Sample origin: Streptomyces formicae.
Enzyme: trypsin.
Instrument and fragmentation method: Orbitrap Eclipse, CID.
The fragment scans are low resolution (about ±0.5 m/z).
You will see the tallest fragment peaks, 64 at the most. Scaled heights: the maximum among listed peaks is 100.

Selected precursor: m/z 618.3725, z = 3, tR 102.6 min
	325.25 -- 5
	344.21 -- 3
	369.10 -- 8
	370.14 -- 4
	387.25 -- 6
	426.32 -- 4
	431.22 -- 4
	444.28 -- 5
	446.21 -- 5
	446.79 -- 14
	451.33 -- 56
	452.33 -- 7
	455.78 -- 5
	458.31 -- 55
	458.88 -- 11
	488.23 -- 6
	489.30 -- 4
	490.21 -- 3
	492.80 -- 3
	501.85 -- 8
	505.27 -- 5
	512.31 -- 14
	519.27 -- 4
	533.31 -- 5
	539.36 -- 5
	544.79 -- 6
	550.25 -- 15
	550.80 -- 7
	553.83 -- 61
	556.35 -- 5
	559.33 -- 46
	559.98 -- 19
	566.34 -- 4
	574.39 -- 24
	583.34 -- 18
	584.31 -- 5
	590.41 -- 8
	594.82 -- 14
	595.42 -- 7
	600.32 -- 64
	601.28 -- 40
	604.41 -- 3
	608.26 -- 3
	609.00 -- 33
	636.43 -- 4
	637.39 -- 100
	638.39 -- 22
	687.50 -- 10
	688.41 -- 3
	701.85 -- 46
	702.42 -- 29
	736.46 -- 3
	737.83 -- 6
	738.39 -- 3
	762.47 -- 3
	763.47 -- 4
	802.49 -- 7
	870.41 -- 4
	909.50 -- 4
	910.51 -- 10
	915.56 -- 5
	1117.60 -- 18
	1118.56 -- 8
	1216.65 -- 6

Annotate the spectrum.
451.33 y1 +K(+304.21), 637.39 y2 +W, 736.46 y3 +V, 687.50 b4, 802.49 b5 +D, 915.56 b6 +I, 458.31 b6^2, 501.85 b7^2 +S, 1117.60 b8 +D, 559.33 b8^2, 1216.65 b9 +V, 609.00 b9^2, 701.85 b10^2 +W, 550.25 b8-H2O^2, 452.33 y1 13C, 638.39 y2 13C, 688.41 b4 13C, 1118.56 b8 13C

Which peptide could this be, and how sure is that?
  (+304.21)-GLLVDISDVWK(+304.21) - high, 98%

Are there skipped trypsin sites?
Zero.

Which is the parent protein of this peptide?
Putative ABC transporter solute-binding protein (KY5_0887c, A0A291Q342), residues 108 to 118.

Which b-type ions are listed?
b4, b5, b6, b7, b8, b9 and b10.